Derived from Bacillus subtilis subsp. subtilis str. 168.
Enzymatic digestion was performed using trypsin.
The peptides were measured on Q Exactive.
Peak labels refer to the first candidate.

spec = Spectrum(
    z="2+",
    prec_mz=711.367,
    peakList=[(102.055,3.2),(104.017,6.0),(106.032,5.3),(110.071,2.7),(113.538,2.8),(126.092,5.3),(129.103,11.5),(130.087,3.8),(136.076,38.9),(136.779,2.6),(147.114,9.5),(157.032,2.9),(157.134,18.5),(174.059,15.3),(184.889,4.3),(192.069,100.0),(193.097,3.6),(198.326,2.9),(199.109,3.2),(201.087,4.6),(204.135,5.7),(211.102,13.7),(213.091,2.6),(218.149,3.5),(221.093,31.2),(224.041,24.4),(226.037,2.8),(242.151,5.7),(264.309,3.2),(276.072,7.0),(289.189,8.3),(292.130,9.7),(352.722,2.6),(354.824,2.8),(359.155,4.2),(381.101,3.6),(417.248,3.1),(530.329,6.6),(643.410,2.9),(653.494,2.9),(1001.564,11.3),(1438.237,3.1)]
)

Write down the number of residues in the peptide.
Length: 13 residues.

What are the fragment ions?
147.114 is y1; 218.149 is y2; 289.189 is y3; 417.248 is y4; 530.329 is y5; 643.410 is y6; 1001.564 is y9; 221.093 is b2; 292.130 is b3; 129.103 is y1-H2O; 130.087 is y1-NH3; 193.097 is a2; 359.155 is TEQ internal; 102.055 is imm. E; 136.076 is imm. Y

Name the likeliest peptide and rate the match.
YGAETEQLLQAAK
Match confidence: very high
Lower-ranked matches: none

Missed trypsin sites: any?
No missed sites.

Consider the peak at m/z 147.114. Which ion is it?
The signal at m/z 147.114 is annotated y1: the last residue (K), charge 1+.